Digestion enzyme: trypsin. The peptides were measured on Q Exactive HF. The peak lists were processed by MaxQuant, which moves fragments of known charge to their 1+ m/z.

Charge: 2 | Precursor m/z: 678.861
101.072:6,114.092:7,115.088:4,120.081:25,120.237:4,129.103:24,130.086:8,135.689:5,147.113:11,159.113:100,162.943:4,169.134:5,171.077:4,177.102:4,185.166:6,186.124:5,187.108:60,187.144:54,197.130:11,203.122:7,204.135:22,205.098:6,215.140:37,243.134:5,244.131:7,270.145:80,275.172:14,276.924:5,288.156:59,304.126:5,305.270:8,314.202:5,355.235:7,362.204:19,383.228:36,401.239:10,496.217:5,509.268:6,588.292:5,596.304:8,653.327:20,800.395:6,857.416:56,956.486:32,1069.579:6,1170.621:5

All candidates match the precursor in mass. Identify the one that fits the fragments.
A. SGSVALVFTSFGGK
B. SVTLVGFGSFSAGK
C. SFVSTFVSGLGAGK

Answer B: SVTLVGFGSFSAGK. Counting the matched b and y ions gives 3 for A, 15 for B and 3 for C.

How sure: 0.99
What each peak is: y1 at 147.11, y2 at 204.14, y3 at 275.17, y4 at 362.20, y5 at 509.27, y6 at 596.30, y7 at 653.33, y8 at 800.40, y9 at 857.42, y10 at 956.49, y11 at 1069.58, y12 at 1170.62, b2 at 187.11, b3 at 288.16, b4 at 401.24, y1-H2O at 129.10, y1-NH3 at 130.09, y2-H2O at 186.12, b3-H2O at 270.15, b4-H2O at 383.23, a2 at 159.11, int(GF-CO) at 177.10, int(TL-CO) at 187.14, int(TL-H2O) at 197.13, int(GF) at 205.10, int(TL) at 215.14, immonium F at 120.08